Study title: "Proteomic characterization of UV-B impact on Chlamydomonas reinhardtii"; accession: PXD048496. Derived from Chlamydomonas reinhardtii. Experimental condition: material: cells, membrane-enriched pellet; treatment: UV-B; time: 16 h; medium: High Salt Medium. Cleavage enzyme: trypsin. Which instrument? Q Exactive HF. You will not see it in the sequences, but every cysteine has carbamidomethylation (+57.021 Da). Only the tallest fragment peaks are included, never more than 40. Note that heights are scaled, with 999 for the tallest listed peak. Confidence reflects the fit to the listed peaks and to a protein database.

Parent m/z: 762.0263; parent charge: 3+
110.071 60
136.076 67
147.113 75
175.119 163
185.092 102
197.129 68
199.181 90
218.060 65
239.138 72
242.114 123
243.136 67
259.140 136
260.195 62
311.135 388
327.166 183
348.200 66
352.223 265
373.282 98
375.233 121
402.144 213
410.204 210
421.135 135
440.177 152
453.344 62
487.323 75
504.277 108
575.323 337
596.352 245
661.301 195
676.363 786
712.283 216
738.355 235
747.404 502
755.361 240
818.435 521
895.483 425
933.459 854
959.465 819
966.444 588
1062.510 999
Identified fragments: [(175.119, "y1"), (375.233, "y3"), (504.277, "y4"), (676.363, "y6"), (747.404, "y7"), (818.435, "y8"), (933.459, "y9"), (1062.510, "y10"), (185.092, "b2"), (242.114, "b3"), (402.144, "b4"), (197.129, "internal-VP"), (218.060, "internal-GC"), (243.136, "internal-EI"), (110.071, "immonium H")]
Top candidate: (+27.99)-GVGCVPIHNLM(+15.99)EDAATAEISR
Posterior probability: 85%
Precursor error: -2.3 ppm
Intensity explained: 47%
Bonds covered: 11 of 20
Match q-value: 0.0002
Source protein: Malate synthase (MS1, Q6X898)
Taxon: Chlamydomonas reinhardtii
Residues the ladder does not order: G1-V2, V5-M11, T16-A17, I19-S20